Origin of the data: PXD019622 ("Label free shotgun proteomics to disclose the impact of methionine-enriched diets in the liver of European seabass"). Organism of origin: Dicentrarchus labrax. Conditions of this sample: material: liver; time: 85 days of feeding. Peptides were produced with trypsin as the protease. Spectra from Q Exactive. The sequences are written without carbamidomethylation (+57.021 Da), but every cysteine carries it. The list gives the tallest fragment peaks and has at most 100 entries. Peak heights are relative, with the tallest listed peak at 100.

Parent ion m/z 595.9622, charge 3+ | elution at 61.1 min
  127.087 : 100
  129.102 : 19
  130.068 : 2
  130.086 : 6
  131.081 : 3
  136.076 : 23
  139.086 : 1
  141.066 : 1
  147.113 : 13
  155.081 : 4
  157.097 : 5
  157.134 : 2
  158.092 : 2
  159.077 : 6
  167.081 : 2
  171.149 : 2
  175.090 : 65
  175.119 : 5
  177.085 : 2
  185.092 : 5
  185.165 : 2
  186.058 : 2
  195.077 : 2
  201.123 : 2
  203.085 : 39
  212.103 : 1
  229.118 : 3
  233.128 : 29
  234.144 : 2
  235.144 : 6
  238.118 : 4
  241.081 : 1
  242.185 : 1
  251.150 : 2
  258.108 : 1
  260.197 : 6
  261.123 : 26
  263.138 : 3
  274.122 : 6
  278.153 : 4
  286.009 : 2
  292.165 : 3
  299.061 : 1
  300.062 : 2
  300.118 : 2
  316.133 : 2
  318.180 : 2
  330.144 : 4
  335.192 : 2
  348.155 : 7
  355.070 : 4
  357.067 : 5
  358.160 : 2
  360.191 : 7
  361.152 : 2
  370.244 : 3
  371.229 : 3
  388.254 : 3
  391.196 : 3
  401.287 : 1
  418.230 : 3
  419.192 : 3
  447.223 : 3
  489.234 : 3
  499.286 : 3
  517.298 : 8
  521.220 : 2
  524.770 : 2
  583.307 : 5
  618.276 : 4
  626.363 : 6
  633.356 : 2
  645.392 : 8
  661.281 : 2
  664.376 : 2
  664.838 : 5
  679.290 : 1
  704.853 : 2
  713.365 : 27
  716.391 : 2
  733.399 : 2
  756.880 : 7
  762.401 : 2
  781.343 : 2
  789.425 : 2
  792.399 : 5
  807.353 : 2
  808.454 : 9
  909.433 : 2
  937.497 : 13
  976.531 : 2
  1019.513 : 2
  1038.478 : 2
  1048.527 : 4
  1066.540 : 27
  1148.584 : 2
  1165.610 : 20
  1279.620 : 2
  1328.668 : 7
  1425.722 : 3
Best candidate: AMASPYVEEYKEQLK, very high, 99%
Protein: Apolipoprotein A-I (LOC127362115, A0A8P4GDQ8)
Taxon: Dicentrarchus labrax
Precursor neutral mass: 1784.865 Da
Order taken from the database: A1-M2
Peak annotations:
y1-H2O: 129.102
y1-NH3: 130.086
int(AS-CO): 131.081
imm Y: 136.076
int(AS-H2O): 141.066
y1: 147.113
int(SP-CO): 157.097
int(AS): 159.077
int(SP-H2O): 167.081
a2: 175.090
int(SP): 185.092
int(VE-CO): 201.123
b2: 203.085
int(VE): 229.118
int(PY-CO): 233.128
int(YV-CO): 235.144
y2-H2O: 242.185
int(EQ): 258.108
y2: 260.197
int(PY): 261.123
int(YV): 263.138
b3: 274.122
int(YK): 292.165
int(SPY-H2O): 330.144
int(SPY): 348.155
int(VEE): 358.160
int(PYV): 360.191
b4: 361.152
y3-H2O: 370.244
y3-NH3: 371.229
y3: 388.254
int(ASPY): 419.192
int(SPYV): 447.223
int(PYVE): 489.234
y4-H2O: 499.286
y4: 517.298
int(YVEE): 521.220
y8-H2O^2+: 524.770
y9^2+: 583.307
int(PYVEE): 618.276
y5: 645.392
y10^2+: 664.838
y11-NH3^2+: 704.853
y11^2+: 713.365
y12^2+: 756.880
int(PYVEEY): 781.343
y13^2+: 792.399
y6: 808.454
y7: 937.497
y8-H2O: 1048.527
y8: 1066.540
y9-NH3: 1148.584
y9: 1165.610
y10: 1328.668
y11: 1425.722